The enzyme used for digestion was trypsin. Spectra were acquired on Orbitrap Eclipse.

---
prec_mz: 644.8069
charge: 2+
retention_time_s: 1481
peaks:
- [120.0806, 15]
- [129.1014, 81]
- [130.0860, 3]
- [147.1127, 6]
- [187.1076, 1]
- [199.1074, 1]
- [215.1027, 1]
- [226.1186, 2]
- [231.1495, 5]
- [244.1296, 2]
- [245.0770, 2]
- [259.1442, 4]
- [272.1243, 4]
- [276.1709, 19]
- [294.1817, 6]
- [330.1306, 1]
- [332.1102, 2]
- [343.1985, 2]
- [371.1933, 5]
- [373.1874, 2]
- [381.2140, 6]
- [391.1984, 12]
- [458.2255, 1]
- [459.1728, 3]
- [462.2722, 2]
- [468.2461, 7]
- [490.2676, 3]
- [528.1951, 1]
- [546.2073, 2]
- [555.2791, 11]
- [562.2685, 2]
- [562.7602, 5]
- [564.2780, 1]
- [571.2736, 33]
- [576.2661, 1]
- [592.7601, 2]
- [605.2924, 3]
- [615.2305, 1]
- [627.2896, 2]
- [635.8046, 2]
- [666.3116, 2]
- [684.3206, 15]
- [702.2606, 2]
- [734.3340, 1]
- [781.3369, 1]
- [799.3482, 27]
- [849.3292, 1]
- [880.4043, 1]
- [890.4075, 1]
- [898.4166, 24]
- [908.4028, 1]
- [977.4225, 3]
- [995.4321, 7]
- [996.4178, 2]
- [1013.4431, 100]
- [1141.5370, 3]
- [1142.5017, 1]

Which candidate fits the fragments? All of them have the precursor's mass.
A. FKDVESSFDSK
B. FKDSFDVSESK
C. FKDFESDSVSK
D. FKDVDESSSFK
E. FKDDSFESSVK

Best fit: D
Tally of matched b and y ions: 10 for A, 8 for B, 8 for C, 19 for D and 8 for E.

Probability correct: 0.99
Fragment annotation:
mz,ion
1013.4431,y9
129.1014,y1-H2O
571.2736,y10^2
799.3482,y7
898.4166,y8
276.1709,b2
120.0806,immonium F
684.3206,y6
391.1984,b3
555.2791,y5
995.4321,b9
468.2461,y4
381.2140,y3
294.1817,y2
147.1127,y1
562.7602,y10-NH3^2
259.1442,b2-NH3
130.0860,y1-NH3
977.4225,b9-H2O
490.2676,b4
1141.5370,y10
605.2924,b5
459.1728,int DVDE
666.3116,y6-H2O
462.2722,a4
635.8046,precursor-H2O^2
245.0770,int DE
373.1874,b3-H2O
562.2685,y10-H2O^2
332.1102,int DES
343.1985,int KDV
996.4178,y9-NH3
244.1296,int KD
187.1076,int DV-CO
781.3369,y7-H2O
330.1306,int DVD
908.4028,b8
880.4043,y8-H2O
734.3340,b6
1142.5017,b10
458.2255,int KDVD
215.1027,int DV